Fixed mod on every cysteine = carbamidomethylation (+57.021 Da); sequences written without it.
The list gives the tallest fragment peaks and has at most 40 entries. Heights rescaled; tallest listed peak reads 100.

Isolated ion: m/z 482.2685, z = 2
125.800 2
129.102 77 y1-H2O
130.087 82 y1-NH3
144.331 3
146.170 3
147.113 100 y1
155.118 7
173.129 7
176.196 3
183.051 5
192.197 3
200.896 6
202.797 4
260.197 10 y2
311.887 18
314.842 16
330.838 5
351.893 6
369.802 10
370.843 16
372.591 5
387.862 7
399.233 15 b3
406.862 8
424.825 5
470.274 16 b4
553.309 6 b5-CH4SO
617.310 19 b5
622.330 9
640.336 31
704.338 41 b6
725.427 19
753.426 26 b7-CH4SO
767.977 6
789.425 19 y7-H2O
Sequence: RLEAM(ox)SIK 0.99
PTMs: oxidation on M5 | Chemical formula: C40H74N12O13S | Intensity explained: 67% | Bonds covered: 5 of 7 | Measured neutral mass: 962.522 Da | Residues the ladder does not order: R1-E3

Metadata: The sample was prepared from Synechococcus elongatus PCC 7942 = FACHB-805. The sample: strain: PCC 7942; material: cells; genotype: sucrose export strain (CscB-SPS); extract: streptavidin-enriched biotinylated proteins; comparison: ManS-APEX2 bait versus parent strain without fusion. The proteins underwent trypsin digestion. These spectra were measured on Q Exactive. The peak lists were processed by MaxQuant, which moves fragments of known charge to their 1+ m/z.